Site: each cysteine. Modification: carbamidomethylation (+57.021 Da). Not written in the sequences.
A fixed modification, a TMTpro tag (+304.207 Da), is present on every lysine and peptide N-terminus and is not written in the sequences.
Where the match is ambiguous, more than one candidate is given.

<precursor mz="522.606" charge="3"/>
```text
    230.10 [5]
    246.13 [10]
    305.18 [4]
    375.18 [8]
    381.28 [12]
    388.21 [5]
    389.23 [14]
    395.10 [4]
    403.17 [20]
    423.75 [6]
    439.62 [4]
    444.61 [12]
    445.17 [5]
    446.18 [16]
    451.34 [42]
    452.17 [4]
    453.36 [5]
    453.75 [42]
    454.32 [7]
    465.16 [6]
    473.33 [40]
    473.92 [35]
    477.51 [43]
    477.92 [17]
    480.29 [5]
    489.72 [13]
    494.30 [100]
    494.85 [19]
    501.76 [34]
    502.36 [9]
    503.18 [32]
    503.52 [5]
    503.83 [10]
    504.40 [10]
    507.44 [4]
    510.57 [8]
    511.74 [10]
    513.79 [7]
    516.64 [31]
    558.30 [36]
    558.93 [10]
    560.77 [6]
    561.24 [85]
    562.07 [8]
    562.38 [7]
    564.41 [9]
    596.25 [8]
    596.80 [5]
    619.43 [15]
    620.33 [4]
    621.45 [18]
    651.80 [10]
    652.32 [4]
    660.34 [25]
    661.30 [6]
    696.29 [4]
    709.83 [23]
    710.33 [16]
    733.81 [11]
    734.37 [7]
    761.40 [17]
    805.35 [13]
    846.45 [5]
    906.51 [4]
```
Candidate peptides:
#1 AGWWTVDAEAR, probability 99%
Chemical formula: C65[13C]7H105N17[15N]2O20 | Calculated monoisotopic mass: 1564.7959 Da | Intensity explained: 44% | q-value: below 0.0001 | Protein's organism: Streptomyces formicae | Measured neutral mass: 1564.796 Da | Order not fixed by the main ion series: A1-W3
Ions assigned:
ion	m/z
b6-H2O^2	494.30
y5	561.24
b5^2	453.75
b6^2	503.18
precursor-H2O^3	516.64
y6	660.34
y7	761.40
y4	446.18
b3	619.43
b4	805.35
y7^2	381.28
y2	246.13
b9-H2O^2	651.80
y5 isotope	562.07
y3	375.18
y6 isotope	661.30
b7^2	560.77
b10^2	696.29
b3 isotope	620.33
b5	906.51

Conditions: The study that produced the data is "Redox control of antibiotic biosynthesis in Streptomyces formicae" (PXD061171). Sample species: Streptomyces formicae. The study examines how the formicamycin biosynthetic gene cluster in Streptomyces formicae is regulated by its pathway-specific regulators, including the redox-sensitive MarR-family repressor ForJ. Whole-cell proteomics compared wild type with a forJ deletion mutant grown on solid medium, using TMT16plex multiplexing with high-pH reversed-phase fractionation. Recorded for this sample: material: whole-cell biomass; medium: SFM agar; time: 5 days growth. The proteins had been digested by trypsin. Which instrument and fragmentation? Orbitrap Eclipse and CID. Expect fragment mass errors of up to 0.5 m/z.